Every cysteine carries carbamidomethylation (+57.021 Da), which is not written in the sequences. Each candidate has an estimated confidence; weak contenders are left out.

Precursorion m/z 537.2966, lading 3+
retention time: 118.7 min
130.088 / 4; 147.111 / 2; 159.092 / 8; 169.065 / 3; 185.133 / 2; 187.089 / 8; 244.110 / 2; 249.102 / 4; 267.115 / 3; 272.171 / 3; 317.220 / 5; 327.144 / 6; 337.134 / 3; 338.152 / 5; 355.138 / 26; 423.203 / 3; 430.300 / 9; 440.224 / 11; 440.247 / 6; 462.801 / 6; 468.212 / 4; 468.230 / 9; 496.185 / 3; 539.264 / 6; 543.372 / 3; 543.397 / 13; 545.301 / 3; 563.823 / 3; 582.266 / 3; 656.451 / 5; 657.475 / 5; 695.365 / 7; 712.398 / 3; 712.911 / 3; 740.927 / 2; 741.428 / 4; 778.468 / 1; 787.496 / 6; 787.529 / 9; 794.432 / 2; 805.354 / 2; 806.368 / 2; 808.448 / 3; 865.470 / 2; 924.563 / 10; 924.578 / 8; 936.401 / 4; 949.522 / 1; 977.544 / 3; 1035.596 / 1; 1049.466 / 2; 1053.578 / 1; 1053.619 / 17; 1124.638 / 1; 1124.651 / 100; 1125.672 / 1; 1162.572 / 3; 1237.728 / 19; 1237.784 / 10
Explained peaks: 130.088 y1-NH3, 147.111 y1, 159.092 imm. W, 317.220 y3, 355.138 b3-H2O, 430.300 y4, 468.230 b4-H2O, 539.264 b5-H2O, 543.397 y5, 712.398 y12 2+, 740.927 y13 2+, 787.496 y7, 805.354 b7-H2O, 924.563 y8, 936.401 b8-H2O, 1035.596 y9-H2O, 1053.619 y9, 1124.651 y10, 1162.572 b10-H2O, 1237.728 y11
Sequences that fit:
  EGWLAEHMLILGLK [confident, 99%]
Modifications: none; Molecular formula: C75H120N18O19S; Calculated mass: 1608.8698 Da; Error: -1.1 ppm; Backbone bonds with an ion: 11 of 13; From protein: phosphoenolpyruvate carboxykinase (GTP) (D915_000563, A0A4E0RNQ1); Protein's organism: Fasciola hepatica; Order taken from the database: M8-L9, G12-L13

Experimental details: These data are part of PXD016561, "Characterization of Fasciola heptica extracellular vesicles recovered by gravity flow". Source species: Fasciola hepatica. Experimental condition: material: extracellular vesicles from excretory-secretory products; time: adult stage, 5 h culture; extract: gravity flow dialysis isolation. Proteolytic enzyme: trypsin.